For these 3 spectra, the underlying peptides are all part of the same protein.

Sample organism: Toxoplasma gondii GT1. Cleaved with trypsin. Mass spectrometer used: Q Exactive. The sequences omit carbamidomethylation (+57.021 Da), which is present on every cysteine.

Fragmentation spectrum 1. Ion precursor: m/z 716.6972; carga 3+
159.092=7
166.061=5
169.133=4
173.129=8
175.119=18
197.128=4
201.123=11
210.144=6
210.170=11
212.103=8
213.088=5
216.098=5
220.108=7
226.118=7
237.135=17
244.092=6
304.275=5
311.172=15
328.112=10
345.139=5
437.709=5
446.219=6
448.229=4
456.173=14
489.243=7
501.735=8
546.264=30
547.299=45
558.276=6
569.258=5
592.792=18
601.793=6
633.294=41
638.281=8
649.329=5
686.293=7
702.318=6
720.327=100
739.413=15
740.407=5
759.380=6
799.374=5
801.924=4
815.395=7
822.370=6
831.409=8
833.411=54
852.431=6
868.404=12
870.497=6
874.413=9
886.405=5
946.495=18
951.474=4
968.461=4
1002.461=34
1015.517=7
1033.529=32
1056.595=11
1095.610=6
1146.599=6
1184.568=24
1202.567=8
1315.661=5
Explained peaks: 175.119 y1; 489.243 y4; 546.264 y5; 633.294 y6; 720.327 y7; 833.411 y8; 946.495 y9; 1033.529 y10; 1146.599 y11; 237.135 b2; 448.229 b4; 547.299 b5; 759.380 b7; 874.413 b8; 437.709 b8^2; 1002.461 b9; 501.735 b9^2; 558.276 b10^2; 1202.567 b11; 601.793 b11^2; 1315.661 b12; 702.318 y7-H2O; 815.395 y8-H2O; 1015.517 y10-H2O; 1184.568 b11-H2O; 592.792 b11-H2O^2; 649.329 b12-H2O^2; 169.133 internal VP-CO; 173.129 internal LS-CO; 197.128 internal VP; 201.123 internal LS; 212.103 internal PN; 213.088 internal PD; 216.098 internal SGA; 244.092 internal DQ; 311.172 internal PNV; 328.112 internal PDD; 456.173 internal PDDQ; 569.258 internal PDDQL; 638.281 internal PNVPDD
Shortlist:
1. VHPNVPDDQLSLLSSGANER [very strong]

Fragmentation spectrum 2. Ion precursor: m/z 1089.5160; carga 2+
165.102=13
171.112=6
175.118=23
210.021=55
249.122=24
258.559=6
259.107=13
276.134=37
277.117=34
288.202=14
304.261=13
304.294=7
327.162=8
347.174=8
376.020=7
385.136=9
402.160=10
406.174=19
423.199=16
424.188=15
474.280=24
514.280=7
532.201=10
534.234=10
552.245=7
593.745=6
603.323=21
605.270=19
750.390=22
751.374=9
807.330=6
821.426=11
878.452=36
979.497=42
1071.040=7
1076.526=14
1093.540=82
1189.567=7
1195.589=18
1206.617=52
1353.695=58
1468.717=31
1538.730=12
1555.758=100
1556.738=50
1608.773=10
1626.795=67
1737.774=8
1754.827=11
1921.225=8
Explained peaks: 175.118 y1; 288.202 y2; 474.280 y3; 603.323 y4; 750.390 y5; 821.426 y6; 878.452 y7; 979.497 y8; 1093.540 y9; 1206.617 y10; 1353.695 y11; 1468.717 y12; 1555.758 y13; 1626.795 y14; 1754.827 y15; 277.117 b2; 424.188 b3; 552.245 b4; 1076.526 y9-NH3; 1538.730 y13-NH3; 1608.773 y14-H2O; 259.107 b2-H2O; 406.174 b3-H2O; 534.234 b4-H2O; 605.270 b5-H2O; 807.330 b7-H2O; 249.122 a2; 276.134 internal FQ; 402.160 internal QASD; 423.199 internal FFQ
Shortlist:
1. EFFQASDFLNTGAFEWLR [very strong]

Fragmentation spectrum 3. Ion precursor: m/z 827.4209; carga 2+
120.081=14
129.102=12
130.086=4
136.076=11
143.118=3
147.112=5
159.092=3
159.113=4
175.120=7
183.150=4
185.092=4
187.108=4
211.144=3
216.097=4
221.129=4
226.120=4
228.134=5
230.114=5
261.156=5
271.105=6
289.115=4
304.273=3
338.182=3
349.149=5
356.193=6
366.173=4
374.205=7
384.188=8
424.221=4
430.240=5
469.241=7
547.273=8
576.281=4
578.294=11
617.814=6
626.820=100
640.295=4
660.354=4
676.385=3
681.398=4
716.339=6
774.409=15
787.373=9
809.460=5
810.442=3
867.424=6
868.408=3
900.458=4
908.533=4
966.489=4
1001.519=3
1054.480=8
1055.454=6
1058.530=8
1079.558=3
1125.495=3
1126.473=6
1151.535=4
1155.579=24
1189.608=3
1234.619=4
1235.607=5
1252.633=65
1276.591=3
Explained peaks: 175.120 y1; 338.182 y2; 716.339 y6; 787.373 y7; 900.458 y8; 1058.530 y10; 1155.579 y11; 578.294 y11^2; 1252.633 y12; 626.820 y12^2; 289.115 b4; 1234.619 y12-H2O; 1235.607 y12-NH3; 617.814 y12-H2O^2; 271.105 b4-H2O; 384.188 b5-H2O; 183.150 internal LP-CO; 211.144 internal LP; 120.081 imm(F); 136.076 imm(Y)
Shortlist:
1. GSGSLPPGTIASSFGYR [very strong]

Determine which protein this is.
DNA replication licensing factor MCM6 (TGGT1_219860, S7V1T5).

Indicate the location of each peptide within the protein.
EFFQASDFLNTGAFEWLR (412-429), VHPNVPDDQLSLLSSGANER (903-922), GSGSLPPGTIASSFGYR (923-939).

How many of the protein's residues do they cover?
They cover 6% of the protein, 55 of its 972 residues.